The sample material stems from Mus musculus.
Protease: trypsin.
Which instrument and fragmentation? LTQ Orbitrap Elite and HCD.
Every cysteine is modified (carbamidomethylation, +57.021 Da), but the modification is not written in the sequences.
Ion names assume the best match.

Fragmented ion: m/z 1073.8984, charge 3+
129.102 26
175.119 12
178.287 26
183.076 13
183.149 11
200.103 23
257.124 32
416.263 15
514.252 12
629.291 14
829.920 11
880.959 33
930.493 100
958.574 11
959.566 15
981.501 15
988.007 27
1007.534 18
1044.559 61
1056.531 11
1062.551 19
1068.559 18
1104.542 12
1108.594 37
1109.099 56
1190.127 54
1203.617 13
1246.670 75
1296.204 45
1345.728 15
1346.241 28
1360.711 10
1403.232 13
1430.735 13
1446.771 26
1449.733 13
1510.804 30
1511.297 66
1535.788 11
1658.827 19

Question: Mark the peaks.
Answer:
- y1, 175.119
- b2-NH3, 183.076
- b2, 200.103
- b3, 257.124
- y4, 416.263
- b7, 629.291
- y15^2, 880.959
- y16^2, 930.493
- y17^2, 988.007
- y27^3, 1007.534
- y19^2, 1108.594
- y19^2 M+1, 1109.099
- y20^2, 1190.127
- y21^2, 1246.670
- y22^2, 1296.204
- y23^2, 1345.728
- b13, 1360.711
- y25^2, 1446.771
- y27^2, 1510.804
- y27^2 M+1, 1511.297

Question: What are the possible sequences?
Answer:
* AQGASDVVLYKIDVPANRYDLLCLEGLAR [high]